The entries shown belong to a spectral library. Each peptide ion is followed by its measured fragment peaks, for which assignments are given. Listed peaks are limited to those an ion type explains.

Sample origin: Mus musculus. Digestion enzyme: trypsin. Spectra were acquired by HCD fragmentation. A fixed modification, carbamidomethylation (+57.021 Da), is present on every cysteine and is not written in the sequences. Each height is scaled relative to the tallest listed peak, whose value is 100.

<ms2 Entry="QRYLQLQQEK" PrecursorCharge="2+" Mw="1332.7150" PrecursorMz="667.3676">
<m_z>689.372 129.102 774.462 802.460 130.087 930.518 147.113 101.071 258.145 902.518 387.186 1030.575 661.376 404.213 136.076 242.150 386.203 561.314 912.507 276.156 1058.562 268.140 285.168 672.345</m_z>
<abundance>100 99 84 84 83 76 75 68 68 52 46 35 19 16 16 16 16 15 14 13 12 12 12 12</abundance>
<label>"b5+" "y1-H2O+" "a6+" "b6+" "y1-NH3+" "b7+" "y1+" "a1+" "y2-H2O+" "a7+" "y3-NH3+" "a8+" "a5+" "y3+" "imm(Y)" "int LQ" "y3-H2O+" "b4+" "b7-H2O+" "y2+" "b8+" "b2-NH3+" "b2+" "b5-NH3+"</label>
</ms2>
Reliability: 99%

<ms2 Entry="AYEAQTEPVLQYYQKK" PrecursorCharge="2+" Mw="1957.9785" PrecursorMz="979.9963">
<m_z>207.113 136.076 235.108 364.150 1166.656 129.102 566.330 438.269 293.113 435.187 729.391 200.103 275.208 970.537 169.134 292.128 183.076 857.450 101.071 197.128 455.192 403.267 1396.737 242.150 201.087 147.113 601.336 310.213 265.118 840.427 385.255</m_z>
<abundance>100 98 86 60 37 23 23 22 21 20 19 18 18 17 17 16 16 15 15 14 14 13 8 8 8 7 7 7 6 6 5</abundance>
<label>"a2+" "imm(Y)" "b2+" "b3+" "y9+" "y1-H2O+" "y4+" "int PVLQ" "int YE" "b4+" "y5+" "int AQ" "y2+" "y7+" "int PV-CO" "int QY" "int EA-H2O" "y6+" "imm(Q)" "int PV" "int QYY" "y3+" "y11+" "int LQ" "int EA" "y1+" "int PVLQY" "int PVL" "int YE-CO" "y6-NH3+" "y3-H2O+"</label>
</ms2>
Reliability: 99%

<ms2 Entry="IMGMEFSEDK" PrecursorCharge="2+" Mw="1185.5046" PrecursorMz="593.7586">
<m_z>217.137 129.102 942.387 147.113 120.081 478.215 262.140 130.086 104.053 625.282 189.069 318.112 373.172 1073.425 302.153 754.326 102.055 161.075 245.132 391.182 885.366 235.108 217.082 332.109 261.090</m_z>
<abundance>100 51 49 35 31 31 28 28 24 24 20 15 15 15 14 13 12 12 11 10 7 7 7 6 6</abundance>
<label>"a2+" "y1-H2O+" "y8+" "y1+" "imm(F)" "y4+" "y2+" "y1-NH3+" "imm(M)" "y5+" "int MG" "int GME" "y3-H2O+" "y9+" "b3+" "y6+" "imm(E)" "int MG-CO" "b2+" "y3+" "y7+" "int FS" "int SE" "int SED" "int ME"</label>
</ms2>
Reliability: 99%

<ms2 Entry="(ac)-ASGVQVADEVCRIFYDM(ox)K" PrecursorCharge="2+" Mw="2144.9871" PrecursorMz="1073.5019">
<m_z>258.109 240.098 357.177 294.148 129.102 230.150 329.182 183.077 120.081 228.134 147.113 114.055 244.129 173.092 372.188 1499.698 1498.701 316.114 201.087 345.177 285.156 130.087 584.306 200.139 485.235 508.239 245.077 101.071 157.097 409.175</m_z>
<abundance>100 85 74 30 30 30 29 24 17 15 14 13 13 12 12 12 12 10 10 9 9 9 8 8 8 7 7 6 6 6</abundance>
<label>"b3+" "b3-H2O+" "b4+" "y2+" "y1-H2O+" "y2-CH4SO+" "a4+" "b2-H2O+" "imm(F)" "int VQ" "y1+" "b1+" "int SGV" "a2+" "int SGVQ" "y12-CH4SO+ M+1" "y12-CH4SO+" "int ADE" "b2+" "y3-CH4SO+" "int GVQ" "y1-NH3+" "b6+" "int VQ-CO" "b5+" "y4-CH4SO+" "int DE" "imm(Q)" "int GV" "y3+"</label>
</ms2>
Reliability: 99%